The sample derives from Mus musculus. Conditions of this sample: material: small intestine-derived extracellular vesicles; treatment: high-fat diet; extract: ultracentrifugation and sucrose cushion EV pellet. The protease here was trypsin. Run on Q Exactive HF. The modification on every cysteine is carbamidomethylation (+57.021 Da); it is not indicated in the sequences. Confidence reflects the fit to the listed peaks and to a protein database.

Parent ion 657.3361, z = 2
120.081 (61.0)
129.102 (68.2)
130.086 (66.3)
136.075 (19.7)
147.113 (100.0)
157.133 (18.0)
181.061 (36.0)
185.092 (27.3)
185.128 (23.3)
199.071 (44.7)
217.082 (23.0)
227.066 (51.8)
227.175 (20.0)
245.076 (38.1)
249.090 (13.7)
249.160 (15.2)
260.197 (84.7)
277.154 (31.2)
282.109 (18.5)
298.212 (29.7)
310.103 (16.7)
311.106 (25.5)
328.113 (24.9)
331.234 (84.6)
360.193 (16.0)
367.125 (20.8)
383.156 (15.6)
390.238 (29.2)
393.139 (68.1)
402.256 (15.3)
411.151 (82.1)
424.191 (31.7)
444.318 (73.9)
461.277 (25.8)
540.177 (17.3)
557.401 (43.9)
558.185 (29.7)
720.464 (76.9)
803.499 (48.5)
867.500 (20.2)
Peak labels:
y1 +K	147.113
y2 +L	260.197
y3 +A	331.234
y4 +L	444.318
y5 +L	557.401
y6 +Y	720.464
y7 +M(ox)	867.500
b2 +ED	245.076
y1-H2O	129.102
y1-NH3	130.086
y7-CH4SO	803.499
b2-H2O	227.066
b3-H2O	328.113
a2	217.082
int(LA-CO)	157.133
int(LA)	185.128
int(LL)	227.175
int(TM(ox))	249.090
int(YL-CO)	249.160
int(YL)	277.154
int(LLA)	298.212
int(M(ox)Y)	311.106
int(YLL)	390.238
int(M(ox)YL)	424.191
int(YLLA)	461.277
immonium Y	136.075
Candidates, best first:
* EDTTM(ox)YLLALK	0.99
Modifications: oxidation on M5; Chemical formula: C58H96N12O20S; Theoretical neutral mass: 1312.6585 Da; Mass error: -0.6 ppm; Intensity explained: 70%; Cleavages seen: 8 of 10; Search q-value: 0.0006; Organism: Mus musculus; Precursor neutral mass: 1312.658 Da